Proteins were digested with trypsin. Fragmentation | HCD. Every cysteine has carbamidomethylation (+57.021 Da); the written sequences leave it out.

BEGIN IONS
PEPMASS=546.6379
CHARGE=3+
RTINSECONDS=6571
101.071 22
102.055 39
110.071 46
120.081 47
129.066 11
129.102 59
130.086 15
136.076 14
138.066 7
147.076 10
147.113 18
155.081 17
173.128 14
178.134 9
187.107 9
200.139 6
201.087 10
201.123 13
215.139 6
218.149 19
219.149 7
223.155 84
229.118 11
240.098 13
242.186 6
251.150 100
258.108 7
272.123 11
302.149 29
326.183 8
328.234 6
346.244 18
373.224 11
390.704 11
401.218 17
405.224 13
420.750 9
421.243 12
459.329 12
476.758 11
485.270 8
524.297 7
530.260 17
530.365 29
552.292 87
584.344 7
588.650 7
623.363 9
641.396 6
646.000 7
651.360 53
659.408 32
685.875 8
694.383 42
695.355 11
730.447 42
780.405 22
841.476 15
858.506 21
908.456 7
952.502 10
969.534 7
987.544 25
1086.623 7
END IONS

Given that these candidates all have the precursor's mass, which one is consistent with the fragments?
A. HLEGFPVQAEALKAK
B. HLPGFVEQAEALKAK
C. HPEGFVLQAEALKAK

Option: B; peptide: HLPGFVEQAEALKAK.

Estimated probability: 99%
Peak labels:
mz,ion
147.113,y1
218.149,y2
346.244,y3
459.329,y4
530.365,y5
659.408,y6
730.447,y7
858.506,y8
987.544,y9
1086.623,y10
694.383,y13++
251.150,b2
405.224,b4
552.292,b5
651.360,b6
326.183,b6++
780.405,b7
390.704,b7++
908.456,b8
129.102,y1-H2O
130.086,y1-NH3
200.139,y2-H2O
201.123,y2-NH3
328.234,y3-H2O
641.396,y6-H2O
841.476,y8-NH3
420.750,y8-H2O++
421.243,y8-NH3++
969.534,y9-H2O
485.270,y9-H2O++
685.875,y13-NH3++
223.155,a2
524.297,a5
623.363,a6
155.081,internal PG
201.087,internal AE
229.118,internal VE
240.098,internal EQ-H2O
242.186,internal LK
258.108,internal EQ
272.123,internal AEA
302.149,internal PGF
401.218,internal PGFV
530.260,internal PGFVE
101.071,Q immonium
102.055,E immonium
110.071,H immonium
120.081,F immonium